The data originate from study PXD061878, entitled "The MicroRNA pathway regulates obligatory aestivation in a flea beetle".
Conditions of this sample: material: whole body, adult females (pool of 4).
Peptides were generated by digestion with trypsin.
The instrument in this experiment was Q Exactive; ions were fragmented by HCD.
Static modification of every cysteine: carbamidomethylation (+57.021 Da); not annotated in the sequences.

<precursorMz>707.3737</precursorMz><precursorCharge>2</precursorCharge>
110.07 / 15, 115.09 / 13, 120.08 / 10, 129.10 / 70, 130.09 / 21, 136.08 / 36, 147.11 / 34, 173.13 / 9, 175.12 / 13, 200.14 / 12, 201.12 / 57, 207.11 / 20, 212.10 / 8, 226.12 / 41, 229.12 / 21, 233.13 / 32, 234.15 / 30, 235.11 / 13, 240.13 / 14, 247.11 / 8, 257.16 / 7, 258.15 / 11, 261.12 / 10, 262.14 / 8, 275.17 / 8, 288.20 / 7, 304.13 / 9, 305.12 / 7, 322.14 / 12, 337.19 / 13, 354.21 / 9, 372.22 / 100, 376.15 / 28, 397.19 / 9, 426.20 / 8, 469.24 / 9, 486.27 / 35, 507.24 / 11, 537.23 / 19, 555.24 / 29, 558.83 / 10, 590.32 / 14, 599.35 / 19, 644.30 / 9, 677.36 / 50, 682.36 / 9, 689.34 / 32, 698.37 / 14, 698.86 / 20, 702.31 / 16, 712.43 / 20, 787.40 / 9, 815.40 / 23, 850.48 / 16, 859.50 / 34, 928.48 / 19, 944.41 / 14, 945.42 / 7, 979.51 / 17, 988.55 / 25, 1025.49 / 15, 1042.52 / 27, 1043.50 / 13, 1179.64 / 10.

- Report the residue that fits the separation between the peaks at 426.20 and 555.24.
  The gap amounts to 129.04; the matching residue is glutamate (E) at residue mass 129.04.

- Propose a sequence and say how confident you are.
  1. (-17.03)-QGEKEFLLNPQK, probability 99%

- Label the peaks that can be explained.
  120.08 Imm-F, 129.10 y1-H2O, 130.09 y1-NH3, 147.11 y1, 212.10 NP internal, 226.12 PQ internal, 257.16 y2-H2O, 258.15 y2-NH3, 275.17 y2, 354.21 y3-H2O, 372.22 y3, 426.20 b4, 469.24 y4-NH3, 486.27 y4, 537.23 b5-H2O, 555.24 b5, 558.83 y9++, 599.35 y5, 698.37 parent-H2O++, 698.86 parent-NH3++, 702.31 b6, 712.43 y6, 787.40 a7, 815.40 b7, 859.50 y7, 928.48 b8, 988.55 y8, 1025.49 b9-NH3, 1042.52 b9

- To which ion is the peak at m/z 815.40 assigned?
  The peak at m/z 815.40 is b7: the first 7 residues (QGEKEFL), charge 1+.

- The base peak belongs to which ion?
  m/z 372.22 is y3: the last 3 residues (PQK), charge 1+.

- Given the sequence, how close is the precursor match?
  Error in ppm: +2.0 (calculated m/z 707.3723).

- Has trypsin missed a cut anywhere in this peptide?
  1 found, after K4.